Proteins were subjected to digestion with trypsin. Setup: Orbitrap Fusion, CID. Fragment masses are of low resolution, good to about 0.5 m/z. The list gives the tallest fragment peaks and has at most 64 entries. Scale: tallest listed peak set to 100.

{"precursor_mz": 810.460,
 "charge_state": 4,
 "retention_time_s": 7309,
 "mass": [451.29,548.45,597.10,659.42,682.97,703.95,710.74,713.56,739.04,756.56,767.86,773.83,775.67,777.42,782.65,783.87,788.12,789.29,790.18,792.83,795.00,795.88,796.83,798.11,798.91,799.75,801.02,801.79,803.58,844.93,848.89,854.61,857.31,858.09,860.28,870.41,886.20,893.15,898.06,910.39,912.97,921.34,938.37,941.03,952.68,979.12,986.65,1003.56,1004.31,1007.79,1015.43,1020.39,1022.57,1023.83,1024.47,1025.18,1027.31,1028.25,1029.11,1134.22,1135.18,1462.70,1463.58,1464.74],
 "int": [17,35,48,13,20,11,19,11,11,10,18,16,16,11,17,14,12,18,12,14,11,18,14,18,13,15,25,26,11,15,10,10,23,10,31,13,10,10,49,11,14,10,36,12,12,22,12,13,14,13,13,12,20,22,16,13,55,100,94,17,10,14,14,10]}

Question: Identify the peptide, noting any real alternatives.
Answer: (+304.21)-FSM(+15.99)PGFK(+304.21)GEGPDGDVK(+304.21)LPK(+304.21)
Match confidence: almost certain

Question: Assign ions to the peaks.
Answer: 451.29 y(1) | 548.45 y(2) | 597.10 y(5)(2+) | 682.97 y(7)(2+) | 710.74 b(7)(2+) | 739.04 b(8)(2+) | 789.29 y(9)(2+) | 803.58 b(9)(2+) | 860.28 b(16)(3+) | 898.06 b(17)(3+) | 910.39 y(12)(2+) | 938.37 b(12)(2+) | 1024.47 b(14)(2+)

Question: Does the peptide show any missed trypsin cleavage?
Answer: It contains 2, located after K7 and K16.